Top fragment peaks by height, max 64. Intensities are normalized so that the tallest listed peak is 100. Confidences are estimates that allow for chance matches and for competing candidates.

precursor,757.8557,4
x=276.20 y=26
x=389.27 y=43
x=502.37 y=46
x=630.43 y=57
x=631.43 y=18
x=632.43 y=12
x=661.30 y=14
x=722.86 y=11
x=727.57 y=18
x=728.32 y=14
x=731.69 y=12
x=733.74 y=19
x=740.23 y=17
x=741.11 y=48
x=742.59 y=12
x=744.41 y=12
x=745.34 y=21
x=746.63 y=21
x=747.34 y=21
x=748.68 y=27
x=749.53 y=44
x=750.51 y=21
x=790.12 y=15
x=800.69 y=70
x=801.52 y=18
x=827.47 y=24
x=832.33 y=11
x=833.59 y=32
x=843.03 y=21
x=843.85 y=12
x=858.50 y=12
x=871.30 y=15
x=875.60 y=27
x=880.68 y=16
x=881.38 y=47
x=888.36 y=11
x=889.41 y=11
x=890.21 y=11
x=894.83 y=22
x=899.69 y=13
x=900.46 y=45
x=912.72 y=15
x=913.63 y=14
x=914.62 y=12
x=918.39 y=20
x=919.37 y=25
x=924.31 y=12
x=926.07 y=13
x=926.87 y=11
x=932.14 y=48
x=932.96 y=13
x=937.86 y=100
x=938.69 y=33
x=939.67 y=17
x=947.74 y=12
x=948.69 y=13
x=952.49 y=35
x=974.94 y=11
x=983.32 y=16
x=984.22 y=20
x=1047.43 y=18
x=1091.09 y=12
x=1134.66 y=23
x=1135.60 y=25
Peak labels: 276.20 y2; 389.27 y3; 502.37 y4; 630.43 y5; 631.43 y5 13C; 661.30 b6; 744.41 y6-NH3; 858.50 y7-NH3; 875.60 y7; 912.72 y14^2+; 937.86 y24^3+; 1047.43 y9; 1134.66 b11 or b20^2+
Interpretation: SMLSLESTTLAAQHC[+71.0371]C[+71.0371]YGDNMQLITR
Conf.: 90%
Protein: Isthmin-1 (Ism1, A2ATD1); Taxon: Mus musculus

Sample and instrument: The sample originates from Mus musculus. The sample: material: purified recombinant protein (ISM1-His); genotype: recombinant His-tagged Ism1; method: LC-MS, 6220 time-of-flight. The digestion used trypsin. Fragmented by CID. Expect fragment mass errors of up to 0.5 m/z.